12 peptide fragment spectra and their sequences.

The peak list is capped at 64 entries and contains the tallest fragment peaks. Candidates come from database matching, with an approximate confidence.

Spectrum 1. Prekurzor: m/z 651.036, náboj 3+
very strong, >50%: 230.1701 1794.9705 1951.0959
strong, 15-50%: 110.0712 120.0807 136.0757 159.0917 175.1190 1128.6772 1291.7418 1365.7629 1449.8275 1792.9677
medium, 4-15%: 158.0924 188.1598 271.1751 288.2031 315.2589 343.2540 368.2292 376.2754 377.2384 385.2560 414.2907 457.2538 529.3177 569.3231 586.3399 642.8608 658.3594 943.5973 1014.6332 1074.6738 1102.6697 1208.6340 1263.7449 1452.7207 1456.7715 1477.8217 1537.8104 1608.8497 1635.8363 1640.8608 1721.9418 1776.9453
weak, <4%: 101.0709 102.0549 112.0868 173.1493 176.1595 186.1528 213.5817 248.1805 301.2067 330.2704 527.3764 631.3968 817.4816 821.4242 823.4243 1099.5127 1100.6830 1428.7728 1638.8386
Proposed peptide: [TMT6plex]-LAGDK[TMT6plex]ANYWWLR, 0.99
Molecular formula: C87[13C]8H141N21[15N]2O21
Organism: Homo sapiens
Peaks accounted for:
- imm R-NH3, 112.0868
- imm Y, 136.0757
- y1-NH3, 158.0924
- imm W, 159.0917
- y1, 175.1190
- whole tag, 230.1701
- y2-NH3, 271.1751
- y2, 288.2031
- a1, 315.2589
- b1, 343.2540
- b2, 414.2907
- y3-NH3, 457.2538
- b4, 586.3399
- y5, 823.4243
- b5, 943.5973
- b6, 1014.6332
- a7, 1100.6830
- b7, 1128.6772
- a8, 1263.7449
- b8, 1291.7418
- y8, 1365.7629
- a9, 1449.8275
- b9, 1477.8217
- y10, 1537.8104
- y11, 1608.8497
- p, 1951.0959

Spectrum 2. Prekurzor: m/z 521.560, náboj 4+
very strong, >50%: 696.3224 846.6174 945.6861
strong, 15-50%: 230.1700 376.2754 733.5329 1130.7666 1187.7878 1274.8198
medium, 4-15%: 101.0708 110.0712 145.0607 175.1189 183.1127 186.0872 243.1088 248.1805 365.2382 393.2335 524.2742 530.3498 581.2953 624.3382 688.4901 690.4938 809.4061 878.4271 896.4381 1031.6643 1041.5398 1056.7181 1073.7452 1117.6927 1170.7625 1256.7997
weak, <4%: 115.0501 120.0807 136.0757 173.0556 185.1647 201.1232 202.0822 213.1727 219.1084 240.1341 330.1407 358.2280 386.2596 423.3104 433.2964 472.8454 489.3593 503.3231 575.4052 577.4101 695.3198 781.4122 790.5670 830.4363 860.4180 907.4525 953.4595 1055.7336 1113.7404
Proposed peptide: [TMT6plex]-YMGDLSGGQVLK[TMT6plex]K[TMT6plex], 0.99
Molecular formula: C85[13C]12H162N19[15N]3O25S
Organism: Homo sapiens
Peaks accounted for:
- imm Q, 101.0708
- int(GG), 115.0501
- imm Y, 136.0757
- int(SG), 145.0607
- int(GD), 173.0556
- int(LS-H2O), 183.1127
- int(GQ), 186.0872
- int(LS), 201.1232
- int(SGG), 202.0822
- whole tag, 230.1700
- int(GGQ), 243.1088
- int(SGGQ), 330.1407
- a1, 365.2382
- y1, 376.2754
- b1, 393.2335
- b2, 524.2742
- b3, 581.2953
- b4, 696.3224
- y2, 733.5329
- a5, 781.4122
- b5, 809.4061
- y3, 846.6174
- b6-H2O, 878.4271
- b6, 896.4381
- y4, 945.6861
- b7, 953.4595
- y5-NH3, 1056.7181
- y5, 1073.7452
- y6-NH3, 1113.7404
- y6, 1130.7666
- y7-NH3, 1170.7625
- y7, 1187.7878
- y8-H2O, 1256.7997
- y8, 1274.8198

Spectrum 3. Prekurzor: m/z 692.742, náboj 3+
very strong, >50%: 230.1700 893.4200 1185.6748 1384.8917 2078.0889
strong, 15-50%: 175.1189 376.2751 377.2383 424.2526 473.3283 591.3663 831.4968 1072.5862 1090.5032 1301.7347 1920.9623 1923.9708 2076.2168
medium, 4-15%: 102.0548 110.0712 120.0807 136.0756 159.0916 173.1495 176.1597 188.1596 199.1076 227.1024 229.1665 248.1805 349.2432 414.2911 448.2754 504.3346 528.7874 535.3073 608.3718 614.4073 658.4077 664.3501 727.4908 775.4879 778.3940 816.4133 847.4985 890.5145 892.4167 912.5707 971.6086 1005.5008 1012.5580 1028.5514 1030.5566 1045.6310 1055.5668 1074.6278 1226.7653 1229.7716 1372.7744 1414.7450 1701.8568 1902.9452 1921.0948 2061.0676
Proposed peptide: [TMT6plex]-EK[TMT6plex]DIEIDALSQK[TMT6plex], 0.90
Molecular formula: C83[13C]12H161N18[15N]3O29
Organism: Homo sapiens
Peaks accounted for:
- imm E, 102.0548
- whole tag, 230.1700
- y1, 376.2751
- y2, 504.3346
- y3, 591.3663
- y5, 775.4879
- b3, 831.4968
- y6, 890.5145
- b7, 1301.7347
- b8, 1372.7744
- p, 2076.2168

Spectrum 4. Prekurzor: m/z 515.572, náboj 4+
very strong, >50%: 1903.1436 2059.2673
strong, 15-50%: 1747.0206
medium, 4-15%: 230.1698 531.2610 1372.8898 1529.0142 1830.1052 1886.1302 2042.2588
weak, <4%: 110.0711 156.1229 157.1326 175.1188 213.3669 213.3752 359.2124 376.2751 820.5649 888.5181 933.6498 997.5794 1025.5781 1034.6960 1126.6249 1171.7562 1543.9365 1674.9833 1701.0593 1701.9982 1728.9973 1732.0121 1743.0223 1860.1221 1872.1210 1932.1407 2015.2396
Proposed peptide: [TMT6plex]-EGDK[TMT6plex]HTLSK[TMT6plex]K[TMT6plex], 0.90
Molecular formula: C80[13C]16H163N19[15N]4O25
Organism: Homo sapiens
Peaks accounted for:
- imm H, 110.0711
- whole tag, 230.1698
- b1, 359.2124
- y1, 376.2751
- b3, 531.2610
- y3, 820.5649
- b4, 888.5181
- y4, 933.6498
- a5, 997.5794
- b5, 1025.5781
- y5, 1034.6960
- b6, 1126.6249
- y6, 1171.7562
- y7, 1529.0142
- y9, 1701.0593
- p, 2059.2673

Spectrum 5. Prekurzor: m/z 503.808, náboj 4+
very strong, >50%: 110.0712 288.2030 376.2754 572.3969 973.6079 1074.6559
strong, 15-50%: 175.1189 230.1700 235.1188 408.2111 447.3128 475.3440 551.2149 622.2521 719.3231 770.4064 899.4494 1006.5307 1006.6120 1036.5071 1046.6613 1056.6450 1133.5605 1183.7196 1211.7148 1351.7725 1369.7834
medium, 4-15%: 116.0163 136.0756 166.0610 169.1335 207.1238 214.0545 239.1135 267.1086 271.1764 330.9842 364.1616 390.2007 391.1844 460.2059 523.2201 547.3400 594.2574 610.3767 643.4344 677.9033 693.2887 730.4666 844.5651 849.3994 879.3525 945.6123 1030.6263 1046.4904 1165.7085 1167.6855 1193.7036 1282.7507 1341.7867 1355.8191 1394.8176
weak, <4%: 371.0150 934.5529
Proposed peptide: [TMT6plex]-GLSK[TMT6plex]ETHASAPVK[TMT6plex], 0.99
Molecular formula: C81[13C]12H157N20[15N]3O25
Organism: Homo sapiens
Peaks accounted for:
- imm H, 110.0712
- whole tag, 230.1700
- int(TH), 239.1135
- y1, 376.2754
- y2, 475.3440
- y3, 572.3969
- y4, 643.4344
- y5, 730.4666
- b4, 844.5651
- a5, 945.6123
- b5, 973.6079
- p++, 1006.6120
- a6, 1046.6613
- b6-H2O, 1056.6450
- b6, 1074.6559
- a7, 1183.7196
- b7-H2O, 1193.7036
- b7, 1211.7148
- b8, 1282.7507
- a9, 1341.7867
- b9-H2O, 1351.7725
- b9, 1369.7834

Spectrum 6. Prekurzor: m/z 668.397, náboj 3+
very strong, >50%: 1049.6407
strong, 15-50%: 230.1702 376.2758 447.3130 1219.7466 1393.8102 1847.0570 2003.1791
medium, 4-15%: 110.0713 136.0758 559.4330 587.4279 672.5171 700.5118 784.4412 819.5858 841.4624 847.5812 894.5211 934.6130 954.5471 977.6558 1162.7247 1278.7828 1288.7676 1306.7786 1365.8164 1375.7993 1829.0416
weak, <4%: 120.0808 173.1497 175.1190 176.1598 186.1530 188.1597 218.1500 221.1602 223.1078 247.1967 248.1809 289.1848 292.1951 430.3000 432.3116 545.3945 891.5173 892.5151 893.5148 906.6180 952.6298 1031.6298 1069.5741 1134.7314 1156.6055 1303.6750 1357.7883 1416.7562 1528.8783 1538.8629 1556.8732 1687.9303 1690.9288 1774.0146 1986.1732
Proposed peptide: [TMT6plex]-K[TMT6plex]LFSDLGSSYAK[TMT6plex], 0.99
Molecular formula: C84[13C]12H154N17[15N]3O25
Organism: Homo sapiens
Peaks accounted for:
- imm F, 120.0808
- imm Y, 136.0758
- whole tag, 230.1702
- y1, 376.2758
- y2, 447.3130
- a1, 559.4330
- b1, 587.4279
- a2, 672.5171
- b2, 700.5118
- y5, 784.4412
- a3, 819.5858
- y6, 841.4624
- b3, 847.5812
- a4, 906.6180
- b4, 934.6130
- y7, 954.5471
- b5-H2O, 1031.6298
- b5, 1049.6407
- y8, 1069.5741
- a6, 1134.7314
- y9, 1156.6055
- b6, 1162.7247
- b7, 1219.7466
- a8, 1278.7828
- b8-H2O, 1288.7676
- y10, 1303.6750
- b8, 1306.7786
- a9, 1365.8164
- b9-H2O, 1375.7993
- b9, 1393.8102
- y11, 1416.7562
- a10, 1528.8783
- b10-H2O, 1538.8629
- b10, 1556.8732
- p, 2003.1791

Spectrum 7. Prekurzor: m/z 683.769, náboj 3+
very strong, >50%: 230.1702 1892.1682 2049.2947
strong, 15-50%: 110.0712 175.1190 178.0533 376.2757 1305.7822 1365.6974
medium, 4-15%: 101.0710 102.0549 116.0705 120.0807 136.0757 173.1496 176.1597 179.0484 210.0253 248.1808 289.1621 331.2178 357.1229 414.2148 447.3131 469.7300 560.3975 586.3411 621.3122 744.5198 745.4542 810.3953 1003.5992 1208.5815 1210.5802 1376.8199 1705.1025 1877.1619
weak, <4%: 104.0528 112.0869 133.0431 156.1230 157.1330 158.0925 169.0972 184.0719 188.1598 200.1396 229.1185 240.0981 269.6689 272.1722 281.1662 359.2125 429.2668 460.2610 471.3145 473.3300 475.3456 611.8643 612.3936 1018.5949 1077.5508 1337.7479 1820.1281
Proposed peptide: [TMT6plex]-DK[TMT6plex]MK[TMT6plex]DAIIAK[TMT6plex], 0.90
Molecular formula: C81[13C]16H169N17[15N]4O23S
Organism: Homo sapiens
Peaks accounted for:
- imm M, 104.0528
- whole tag, 230.1702
- y1, 376.2757
- y2, 447.3131
- y3, 560.3975
- y5, 744.5198
- b7++, 745.4542
- b5, 1305.7822
- b6, 1376.8199
- y9, 1705.1025
- p, 2049.2947

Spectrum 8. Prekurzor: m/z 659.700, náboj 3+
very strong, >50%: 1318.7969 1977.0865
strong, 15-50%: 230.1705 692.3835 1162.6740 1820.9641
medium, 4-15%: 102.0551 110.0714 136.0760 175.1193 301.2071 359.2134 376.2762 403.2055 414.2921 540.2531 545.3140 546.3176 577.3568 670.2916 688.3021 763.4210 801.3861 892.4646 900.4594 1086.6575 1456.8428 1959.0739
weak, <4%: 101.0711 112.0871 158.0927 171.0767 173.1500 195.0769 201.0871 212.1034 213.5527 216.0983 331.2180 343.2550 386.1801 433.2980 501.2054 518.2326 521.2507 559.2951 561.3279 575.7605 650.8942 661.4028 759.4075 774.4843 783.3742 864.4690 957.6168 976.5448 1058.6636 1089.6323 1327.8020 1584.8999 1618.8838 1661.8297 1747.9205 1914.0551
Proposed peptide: [TMT6plex]-ELQK[TMT6plex]ELQEQMSR, 0.90
Molecular formula: C78[13C]8H147N21[15N]2O27S
Organism: Homo sapiens
Peaks accounted for:
- imm Q, 101.0711
- imm E, 102.0551
- imm R-NH3, 112.0871
- y1-NH3, 158.0927
- y1, 175.1193
- whole tag, 230.1705
- a1, 331.2180
- b1, 359.2134
- y4, 521.2507
- b4, 957.6168
- a5, 1058.6636
- b5, 1086.6575
- b7, 1327.8020
- b8, 1456.8428
- b9, 1584.8999
- y11, 1618.8838
- p, 1977.0865

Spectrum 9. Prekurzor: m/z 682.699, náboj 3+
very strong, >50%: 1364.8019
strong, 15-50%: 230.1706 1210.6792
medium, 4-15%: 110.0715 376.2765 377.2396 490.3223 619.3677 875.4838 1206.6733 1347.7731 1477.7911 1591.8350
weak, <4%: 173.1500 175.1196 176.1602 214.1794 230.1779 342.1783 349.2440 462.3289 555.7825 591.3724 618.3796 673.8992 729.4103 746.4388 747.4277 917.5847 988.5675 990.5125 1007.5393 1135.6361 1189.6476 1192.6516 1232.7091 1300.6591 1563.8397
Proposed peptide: [TMT6plex]-TTQK[TMT6plex]WEMNNIHSV, 0.90
Molecular formula: C84[13C]8H146N22[15N]2O26S
Organism: Homo sapiens
Peaks accounted for:
- imm H, 110.0715
- whole tag, 230.1706
- y3, 342.1783
- b4, 917.5847
- b6, 1232.7091
- b8, 1477.7911
- a9, 1563.8397
- b9, 1591.8350

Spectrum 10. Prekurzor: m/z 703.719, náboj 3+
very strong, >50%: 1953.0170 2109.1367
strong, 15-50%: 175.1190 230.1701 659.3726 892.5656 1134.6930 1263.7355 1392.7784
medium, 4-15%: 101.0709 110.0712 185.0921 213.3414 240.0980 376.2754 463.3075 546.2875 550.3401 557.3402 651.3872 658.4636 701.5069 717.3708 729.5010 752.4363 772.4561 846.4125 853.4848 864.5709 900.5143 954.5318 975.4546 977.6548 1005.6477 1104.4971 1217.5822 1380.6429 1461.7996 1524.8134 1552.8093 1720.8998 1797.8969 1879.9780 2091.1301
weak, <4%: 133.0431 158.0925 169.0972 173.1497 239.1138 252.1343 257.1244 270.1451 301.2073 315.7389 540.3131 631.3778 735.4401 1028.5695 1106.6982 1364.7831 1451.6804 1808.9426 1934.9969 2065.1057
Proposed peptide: [TMT6plex]-AK[TMT6plex]AYLEEEC[Carbamidomethyl]PATLR, 0.99
Molecular formula: C87[13C]8H155N21[15N]2O28S
Organism: Homo sapiens
Peaks accounted for:
- imm C(cam), 133.0431
- y1-NH3, 158.0925
- y1, 175.1190
- whole tag, 230.1701
- int(PAT-H2O), 252.1343
- int(PAT), 270.1451
- b1, 301.2073
- y5-NH3, 540.3131
- y5, 557.3402
- b2, 658.4636
- a3, 701.5069
- y6, 717.3708
- b3, 729.5010
- y7, 846.4125
- a4, 864.5709
- b4, 892.5656
- y8, 975.4546
- a5, 977.6548
- b5, 1005.6477
- y9, 1104.4971
- a6, 1106.6982
- b6, 1134.6930
- y10, 1217.5822
- b7, 1263.7355
- a8, 1364.7831
- y11, 1380.6429
- b8, 1392.7784
- y12, 1451.6804
- a9, 1524.8134
- b9, 1552.8093
- b11, 1720.8998
- y13, 1808.9426
- p, 2109.1367

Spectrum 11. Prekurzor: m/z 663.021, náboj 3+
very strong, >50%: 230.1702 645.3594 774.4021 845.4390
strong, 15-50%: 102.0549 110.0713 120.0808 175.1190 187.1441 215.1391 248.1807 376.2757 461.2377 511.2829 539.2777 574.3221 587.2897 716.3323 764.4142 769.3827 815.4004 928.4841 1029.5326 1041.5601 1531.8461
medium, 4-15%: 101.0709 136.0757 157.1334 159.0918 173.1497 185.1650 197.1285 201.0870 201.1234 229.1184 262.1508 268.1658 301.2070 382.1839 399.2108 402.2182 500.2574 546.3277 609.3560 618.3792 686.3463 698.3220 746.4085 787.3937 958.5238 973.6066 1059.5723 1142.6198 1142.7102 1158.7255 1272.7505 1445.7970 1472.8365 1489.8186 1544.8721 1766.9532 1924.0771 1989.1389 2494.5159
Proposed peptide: [TMT6plex]-AC[Carbamidomethyl]LAEAITLVESTHSR, 0.99
Molecular formula: C81[13C]4H144N23[15N]O28S
Organism: Homo sapiens
Peaks accounted for:
- imm E, 102.0549
- imm H, 110.0713
- y1, 175.1190
- int(IT-CO), 187.1441
- int(IT-H2O), 197.1285
- int(AE), 201.0870
- int(VE-CO), 201.1234
- int(IT), 215.1391
- int(VE), 229.1184
- whole tag, 230.1702
- y2, 262.1508
- b1, 301.2070
- y3-NH3, 382.1839
- y3, 399.2108
- b2, 461.2377
- y4, 500.2574
- a3, 546.3277
- b3, 574.3221
- y5, 587.2897
- b4, 645.3594
- y6-H2O, 698.3220
- y6, 716.3323
- a5, 746.4085
- b5, 774.4021
- y7, 815.4004
- b6, 845.4390
- y8, 928.4841
- b7, 958.5238
- y9, 1029.5326
- b8-H2O, 1041.5601
- b8, 1059.5723
- y10, 1142.6198

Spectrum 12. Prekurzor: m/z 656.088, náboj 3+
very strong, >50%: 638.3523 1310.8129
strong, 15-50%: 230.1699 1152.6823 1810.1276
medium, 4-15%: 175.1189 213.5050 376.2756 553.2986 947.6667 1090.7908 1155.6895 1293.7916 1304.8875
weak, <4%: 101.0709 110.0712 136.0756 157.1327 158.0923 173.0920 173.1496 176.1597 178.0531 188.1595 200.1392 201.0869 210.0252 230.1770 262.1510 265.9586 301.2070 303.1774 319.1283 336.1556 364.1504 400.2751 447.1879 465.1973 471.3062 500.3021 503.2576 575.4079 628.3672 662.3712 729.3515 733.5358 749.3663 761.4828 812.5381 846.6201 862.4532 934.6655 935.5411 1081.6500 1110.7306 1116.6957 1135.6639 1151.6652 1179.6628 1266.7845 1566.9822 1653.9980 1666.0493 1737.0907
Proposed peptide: [TMT6plex]-AVFDVDK[TMT6plex]K[TMT6plex]K[TMT6plex], 0.90
Molecular formula: C80[13C]16H160N16[15N]4O22
Organism: Homo sapiens
Peaks accounted for:
- whole tag, 230.1699
- b1, 301.2070
- y1, 376.2756
- b2, 400.2751
- b4, 662.3712
- y2, 733.5358
- y3, 1090.7908
- y5, 1304.8875
- y7, 1566.9822
- y8, 1666.0493

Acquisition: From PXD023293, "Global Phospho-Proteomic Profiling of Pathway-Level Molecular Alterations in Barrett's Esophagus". Species of origin: Homo sapiens. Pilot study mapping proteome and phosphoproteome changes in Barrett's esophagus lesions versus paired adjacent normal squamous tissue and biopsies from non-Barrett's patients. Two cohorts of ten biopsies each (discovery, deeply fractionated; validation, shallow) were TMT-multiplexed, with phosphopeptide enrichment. The protein sample was treated with trypsin for digestion. Data acquired on Q Exactive HF-X. Fragment peaks have been charge-reduced to 1+ wherever their charge could be determined.